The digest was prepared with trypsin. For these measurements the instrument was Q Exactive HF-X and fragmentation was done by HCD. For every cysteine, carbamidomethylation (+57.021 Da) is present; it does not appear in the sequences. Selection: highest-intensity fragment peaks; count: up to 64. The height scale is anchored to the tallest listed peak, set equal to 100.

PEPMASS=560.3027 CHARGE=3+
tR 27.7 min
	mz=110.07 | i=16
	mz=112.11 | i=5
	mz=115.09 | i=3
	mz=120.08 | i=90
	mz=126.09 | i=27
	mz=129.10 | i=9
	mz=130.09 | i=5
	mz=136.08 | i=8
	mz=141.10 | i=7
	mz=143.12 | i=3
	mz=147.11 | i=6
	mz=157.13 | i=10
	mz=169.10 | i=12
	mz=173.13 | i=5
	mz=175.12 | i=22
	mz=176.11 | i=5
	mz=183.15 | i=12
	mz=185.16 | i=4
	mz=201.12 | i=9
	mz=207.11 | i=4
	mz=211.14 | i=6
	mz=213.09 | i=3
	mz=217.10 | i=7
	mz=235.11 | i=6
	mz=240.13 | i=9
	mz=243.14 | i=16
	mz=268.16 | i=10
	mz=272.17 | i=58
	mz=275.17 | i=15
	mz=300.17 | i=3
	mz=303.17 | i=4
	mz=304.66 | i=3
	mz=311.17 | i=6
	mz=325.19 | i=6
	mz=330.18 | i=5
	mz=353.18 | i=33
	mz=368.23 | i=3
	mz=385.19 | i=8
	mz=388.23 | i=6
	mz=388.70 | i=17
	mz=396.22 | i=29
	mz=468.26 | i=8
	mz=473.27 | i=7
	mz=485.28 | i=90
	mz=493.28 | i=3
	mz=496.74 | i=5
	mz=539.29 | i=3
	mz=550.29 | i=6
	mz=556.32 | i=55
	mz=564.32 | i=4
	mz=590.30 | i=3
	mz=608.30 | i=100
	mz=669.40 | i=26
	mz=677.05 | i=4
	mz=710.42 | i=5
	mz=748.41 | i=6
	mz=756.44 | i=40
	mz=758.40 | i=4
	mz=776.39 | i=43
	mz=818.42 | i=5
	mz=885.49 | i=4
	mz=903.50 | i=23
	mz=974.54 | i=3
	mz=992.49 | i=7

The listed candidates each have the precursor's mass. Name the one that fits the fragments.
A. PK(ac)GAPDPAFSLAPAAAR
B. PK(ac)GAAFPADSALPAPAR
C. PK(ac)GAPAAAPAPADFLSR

Answer: A (PK(ac)GAPDPAFSLAPAAAR). Matched b and y ion counts: 18 for A, 4 for B and 6 for C.

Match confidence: 0.99
Assigned peaks:
* 608.30 = b6
* 120.08 = imm F
* 485.28 = y5
* 556.32 = y6
* 776.39 = b8
* 756.44 = y8
* 353.18 = b7++
* 396.22 = b4
* 126.09 = imm K(ac)-NH3
* 669.40 = y7
* 903.50 = y9
* 175.12 = y1
* 388.70 = b8++
* 243.14 = y5++
* 169.10 = internal AP
* 268.16 = b2
* 240.13 = internal APA
* 201.12 = internal SL
* 468.26 = y5-NH3
* 992.49 = b10-H2O
* 217.10 = internal FS-H2O
* 141.10 = internal AP-CO
* 325.19 = b3
* 388.23 = y4
* 235.11 = internal FS
* 311.17 = internal APAA
* 496.74 = b10-H2O++
* 173.13 = internal SL-CO
* 207.11 = internal FS-CO
* 885.49 = y9-H2O
* 590.30 = b6-H2O
* 143.12 = imm K(ac)
* 539.29 = y6-NH3
* 368.23 = a4
* 974.54 = y10
* 300.17 = y3-NH3
* 213.09 = internal PD
* 493.28 = b5
* 304.66 = b6++